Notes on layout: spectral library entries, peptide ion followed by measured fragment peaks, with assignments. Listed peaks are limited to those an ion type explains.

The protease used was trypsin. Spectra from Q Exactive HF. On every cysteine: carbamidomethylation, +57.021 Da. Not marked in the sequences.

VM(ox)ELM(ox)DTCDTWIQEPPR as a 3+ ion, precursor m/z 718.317
[159.092,83%] [imm. W]
[175.119,39%] [y1]
[242.150,13%] [internal IQ]
[247.111,13%] [b2]
[258.108,11%] [internal QE]
[272.173,14%] [y2]
[352.198,17%] [y3-NH3]
[369.224,100%] [y3]
[376.154,17%] [b3]
[489.239,10%] [b4]
[498.267,27%] [y4]
[626.325,71%] [y5]
[739.410,63%] [y6]
[925.485,25%] [y7]
Est. probability: 0.99

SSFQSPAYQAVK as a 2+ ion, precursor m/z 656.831
[101.071,16%] [imm. Q]
[120.081,100%] [imm. F]
[129.102,50%] [y1-H2O]
[136.076,31%] [imm. Y]
[147.113,33%] [y1]
[207.113,9%] [internal SF-CO]
[216.098,7%] [internal QS]
[235.108,4%] [internal SF]
[246.181,5%] [y2]
[276.134,22%] [internal FQ]
[299.171,3%] [internal QAV]
[304.129,12%] [b3-H2O]
[317.218,4%] [y3]
[363.166,6%] [internal SFQ]
[388.718,5%] [y7^2+]
[432.186,3%] [b4-H2O]
[445.276,5%] [y4]
[460.217,5%] [internal FQSP]
[531.257,6%] [internal PAYQA]
[608.340,6%] [y5]
[630.326,5%] [internal PAYQAV]
[776.429,29%] [y7]
[863.461,24%] [y8]
[974.498,5%] [y9-NH3]
[991.516,4%] [y9]
Est. probability: 0.99